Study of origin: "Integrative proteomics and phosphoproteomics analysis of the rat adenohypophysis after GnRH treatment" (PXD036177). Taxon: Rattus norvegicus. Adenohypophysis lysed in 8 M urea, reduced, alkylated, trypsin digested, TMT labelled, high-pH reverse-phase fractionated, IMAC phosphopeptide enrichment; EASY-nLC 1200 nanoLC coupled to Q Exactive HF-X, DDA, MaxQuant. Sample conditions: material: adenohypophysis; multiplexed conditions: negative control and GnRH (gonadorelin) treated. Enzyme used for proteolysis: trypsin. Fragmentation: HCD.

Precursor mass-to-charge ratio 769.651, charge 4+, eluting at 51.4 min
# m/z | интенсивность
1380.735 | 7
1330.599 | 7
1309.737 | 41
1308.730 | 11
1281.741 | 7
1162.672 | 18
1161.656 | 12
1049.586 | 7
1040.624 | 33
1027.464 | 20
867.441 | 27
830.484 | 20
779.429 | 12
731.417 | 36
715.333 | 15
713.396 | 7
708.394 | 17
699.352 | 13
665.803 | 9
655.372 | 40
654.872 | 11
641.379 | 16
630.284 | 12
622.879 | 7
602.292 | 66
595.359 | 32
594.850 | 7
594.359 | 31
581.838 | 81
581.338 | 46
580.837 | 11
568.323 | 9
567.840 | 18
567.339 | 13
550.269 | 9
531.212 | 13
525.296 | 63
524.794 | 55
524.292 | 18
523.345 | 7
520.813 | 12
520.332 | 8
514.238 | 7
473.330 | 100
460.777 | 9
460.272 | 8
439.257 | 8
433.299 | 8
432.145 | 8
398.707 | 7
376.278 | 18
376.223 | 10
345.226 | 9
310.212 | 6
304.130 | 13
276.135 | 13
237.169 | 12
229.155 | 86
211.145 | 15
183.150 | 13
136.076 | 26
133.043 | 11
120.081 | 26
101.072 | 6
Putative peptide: [+229.1629]-AEGDPPAC[+57.0215]YGTVLAEFQPLVEEPK[+229.1629], 0.90
Mods: a TMT 6/10/11-plex tag on the N-terminus, carbamidomethylation on C8 and a TMT 6/10/11-plex tag on K24; Molecular formula: C133[13C]8H217N29[15N]2O43S; Calculated mass: 3074.5676 Da; Share of listed intensity explained: 34%; Bond coverage: 9 of 23; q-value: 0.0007; Protein: Albumin (Alb, P02770); Residues: 386-409; Taxon: Rattus norvegicus; Precursor neutral mass: 3074.575 Da
What each peak is:
* 101.072 = Q immonium
* 120.081 = F immonium
* 133.043 = C(cam) immonium
* 136.076 = Y immonium
* 237.169 = y2 2+
* 310.212 = internal-PLV
* 376.278 = y1
* 439.257 = internal-PLVE
* 473.330 = y2
* 520.813 = y7 2+
* 602.292 = b4
* 699.352 = b5
* 713.396 = y4-H2O
* 731.417 = y4
* 830.484 = y5
* 867.441 = b7
* 1027.464 = b8
* 1040.624 = y7
* 1330.599 = b11-H2O